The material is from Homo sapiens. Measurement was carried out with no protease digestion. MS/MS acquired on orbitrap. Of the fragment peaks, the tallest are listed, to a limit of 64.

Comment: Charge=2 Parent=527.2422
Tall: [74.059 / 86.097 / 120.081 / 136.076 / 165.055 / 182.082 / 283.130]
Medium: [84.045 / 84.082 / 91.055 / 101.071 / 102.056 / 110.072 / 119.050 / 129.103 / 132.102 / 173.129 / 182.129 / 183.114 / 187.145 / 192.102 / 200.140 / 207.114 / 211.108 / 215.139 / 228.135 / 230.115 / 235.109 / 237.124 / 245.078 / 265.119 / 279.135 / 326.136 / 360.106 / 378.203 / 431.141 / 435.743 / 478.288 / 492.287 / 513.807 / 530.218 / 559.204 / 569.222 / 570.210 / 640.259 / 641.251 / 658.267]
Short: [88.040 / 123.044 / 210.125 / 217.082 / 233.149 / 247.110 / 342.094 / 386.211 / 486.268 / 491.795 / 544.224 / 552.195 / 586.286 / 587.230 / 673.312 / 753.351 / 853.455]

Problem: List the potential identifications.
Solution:
1) QVDEDALTY: 99%

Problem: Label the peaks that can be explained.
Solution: y1 = 182.08 | y2 = 283.13 | b2 = 228.14 | b5 = 587.23 | b6 = 658.27 | y2-H2O = 265.12 | y3-H2O = 378.20 | b2-H2O = 210.13 | b2-NH3 = 211.11 | b3-NH3 = 326.14 | b5-H2O = 569.22 | b5-NH3 = 570.21 | b6-H2O = 640.26 | b6-NH3 = 641.25 | b7-H2O = 753.35 | a1 = 101.07 | a2 = 200.14 | int. LT-CO = 187.15 | int. LT = 215.14 | int. DE-CO = 217.08 | int. DE = 245.08 | int. DED-H2O = 342.09 | int. DED = 360.11 | int. DEDA = 431.14 | immonium T = 74.06 | immonium E-H2O = 84.05 | immonium L/I = 86.10 | immonium D = 88.04 | immonium E = 102.06 | immonium Y = 136.08

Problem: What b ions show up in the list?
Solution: b2, b5 and b6.